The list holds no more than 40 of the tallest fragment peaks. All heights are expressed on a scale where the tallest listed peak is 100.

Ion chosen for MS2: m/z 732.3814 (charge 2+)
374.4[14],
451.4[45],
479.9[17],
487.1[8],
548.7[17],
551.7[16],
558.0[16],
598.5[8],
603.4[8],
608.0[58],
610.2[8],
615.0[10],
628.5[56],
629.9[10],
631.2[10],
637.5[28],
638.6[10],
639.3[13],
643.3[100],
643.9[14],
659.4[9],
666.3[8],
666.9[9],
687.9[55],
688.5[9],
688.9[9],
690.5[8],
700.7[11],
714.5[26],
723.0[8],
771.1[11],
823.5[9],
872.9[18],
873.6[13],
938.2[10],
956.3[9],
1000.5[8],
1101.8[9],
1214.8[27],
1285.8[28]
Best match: [TMTpro]-YFLPFELAC[Carbamidomethyl]
Confidence in the match: 0.85
Could also be: anything else - 0.15
Elemental formula: C65[13C]7H103N11[15N]2O17S; Neutral mass: 1462.748 Da; Residues the ladder does not order: Y1-P4, F5-E6
Fragment annotation: 598.5 b2-NH3, 639.3 y5, 1101.8 b6, 1214.8 b7, 1285.8 b8

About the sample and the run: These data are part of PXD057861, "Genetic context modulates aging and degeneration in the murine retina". Source species: Mus musculus. Experimental condition: material: retina; mixed conditions: nine mouse strains at 4, 12 and 18 months, both sexes, plus pooled carrier channel. Peptides were produced with trypsin as the protease. Instrument: Orbitrap Eclipse, CID. Fragment masses are of low resolution, good to about 0.5 m/z.